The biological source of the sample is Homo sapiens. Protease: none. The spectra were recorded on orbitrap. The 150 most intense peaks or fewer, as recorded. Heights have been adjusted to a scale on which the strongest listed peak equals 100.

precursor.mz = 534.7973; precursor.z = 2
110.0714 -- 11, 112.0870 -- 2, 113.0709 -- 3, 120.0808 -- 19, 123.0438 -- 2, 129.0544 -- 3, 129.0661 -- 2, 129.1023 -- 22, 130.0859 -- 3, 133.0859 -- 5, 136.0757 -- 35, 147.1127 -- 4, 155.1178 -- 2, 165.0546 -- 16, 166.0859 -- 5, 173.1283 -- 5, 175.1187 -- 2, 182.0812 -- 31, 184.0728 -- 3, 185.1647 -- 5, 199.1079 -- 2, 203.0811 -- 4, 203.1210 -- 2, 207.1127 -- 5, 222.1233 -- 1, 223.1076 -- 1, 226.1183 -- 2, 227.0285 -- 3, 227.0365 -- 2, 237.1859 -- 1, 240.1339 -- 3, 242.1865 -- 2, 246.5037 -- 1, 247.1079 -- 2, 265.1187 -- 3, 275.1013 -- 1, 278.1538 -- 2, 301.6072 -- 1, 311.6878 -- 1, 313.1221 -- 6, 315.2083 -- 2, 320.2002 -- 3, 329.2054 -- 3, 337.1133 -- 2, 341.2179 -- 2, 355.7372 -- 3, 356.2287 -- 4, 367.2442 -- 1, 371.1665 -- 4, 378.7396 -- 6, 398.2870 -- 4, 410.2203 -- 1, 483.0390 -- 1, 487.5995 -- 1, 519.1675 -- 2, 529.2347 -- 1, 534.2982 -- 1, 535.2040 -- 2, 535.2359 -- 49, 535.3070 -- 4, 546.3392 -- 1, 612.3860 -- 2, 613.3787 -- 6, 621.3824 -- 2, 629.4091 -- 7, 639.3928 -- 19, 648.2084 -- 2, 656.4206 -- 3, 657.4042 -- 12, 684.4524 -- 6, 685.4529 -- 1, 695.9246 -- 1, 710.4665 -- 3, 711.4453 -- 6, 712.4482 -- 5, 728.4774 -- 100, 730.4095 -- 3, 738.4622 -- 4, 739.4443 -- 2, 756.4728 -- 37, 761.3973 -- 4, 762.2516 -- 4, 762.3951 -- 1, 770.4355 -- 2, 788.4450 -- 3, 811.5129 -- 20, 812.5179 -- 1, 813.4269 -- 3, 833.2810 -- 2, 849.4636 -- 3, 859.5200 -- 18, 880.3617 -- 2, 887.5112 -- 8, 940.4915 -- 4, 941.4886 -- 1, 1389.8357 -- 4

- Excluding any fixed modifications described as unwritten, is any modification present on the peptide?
  None.

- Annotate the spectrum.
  {"112.0870": "R-NH3 immonium", "136.0757": "Y immonium", "182.0812": "y1", "242.1865": "b2", "313.1221": "y2", "320.2002": "b6-H2O++", "329.2054": "b6++", "378.7396": "b7++", "398.2870": "b3", "629.4091": "a6", "639.3928": "b6-H2O", "657.4042": "b6", "728.4774": "a7", "738.4622": "b7-H2O", "739.4443": "b7-NH3", "756.4728": "b7", "859.5200": "a8", "887.5112": "b8", "940.4915": "y8", "941.4886": "y8 13C"}

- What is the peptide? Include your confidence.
  1. KLRASTVMY (very high)

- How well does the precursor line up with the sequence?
  A theoretical m/z of 534.7972 puts the error at +0.3 ppm.

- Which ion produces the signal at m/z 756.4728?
  You are looking at b7 at m/z 756.4728, which corresponds to the first 7 residues (KLRASTV), charge 1+.